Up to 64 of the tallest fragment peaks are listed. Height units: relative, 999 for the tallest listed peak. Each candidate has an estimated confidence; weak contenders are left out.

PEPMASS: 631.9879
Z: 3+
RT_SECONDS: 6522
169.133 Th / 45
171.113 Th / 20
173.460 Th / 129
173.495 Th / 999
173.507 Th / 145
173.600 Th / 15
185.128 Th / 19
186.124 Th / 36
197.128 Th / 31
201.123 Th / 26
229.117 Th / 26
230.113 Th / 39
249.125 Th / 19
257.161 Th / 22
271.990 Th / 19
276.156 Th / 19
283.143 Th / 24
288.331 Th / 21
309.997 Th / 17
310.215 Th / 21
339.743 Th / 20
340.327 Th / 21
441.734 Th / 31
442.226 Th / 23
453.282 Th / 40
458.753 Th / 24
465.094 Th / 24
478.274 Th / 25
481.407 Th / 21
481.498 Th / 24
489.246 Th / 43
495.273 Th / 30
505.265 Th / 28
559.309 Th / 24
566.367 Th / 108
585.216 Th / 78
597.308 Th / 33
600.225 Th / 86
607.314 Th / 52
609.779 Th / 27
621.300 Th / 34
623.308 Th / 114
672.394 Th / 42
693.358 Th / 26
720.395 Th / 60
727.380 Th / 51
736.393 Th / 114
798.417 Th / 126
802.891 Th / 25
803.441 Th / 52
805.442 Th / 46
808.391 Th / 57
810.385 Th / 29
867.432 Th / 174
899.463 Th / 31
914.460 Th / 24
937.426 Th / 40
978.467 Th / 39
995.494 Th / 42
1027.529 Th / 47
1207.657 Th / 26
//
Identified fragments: y(4) (478.274); y(5) (607.314); y(6) (720.395); y(7) (867.432); y(8) (995.494); b(3) (257.161); b(5) (453.282); b(6) (566.367); b(7) (727.380); b(8) (798.417); b(9) (899.463); b(10) (1027.529); y(8)-NH3 (978.467); y(8)-H2O 2+ (489.246); b(10)-H2O 2+ (505.265); int(PVI) (310.215)
Proposed peptide: AGKPVIC(+58.01)ATQM(+15.99)LESMIK
Posterior probability: 50%
Other contenders: AGKPVIC(+58.01)ATQMLESM(+15.99)IK (45%)
The doubt is over which residue is modified.
Neutral mass: 1892.942 Da

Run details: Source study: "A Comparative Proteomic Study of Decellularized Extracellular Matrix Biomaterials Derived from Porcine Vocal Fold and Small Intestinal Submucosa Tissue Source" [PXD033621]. Material from Sus scrofa was analysed. The protein sample was treated with trypsin for digestion. Mass spectrometer: Orbitrap Fusion.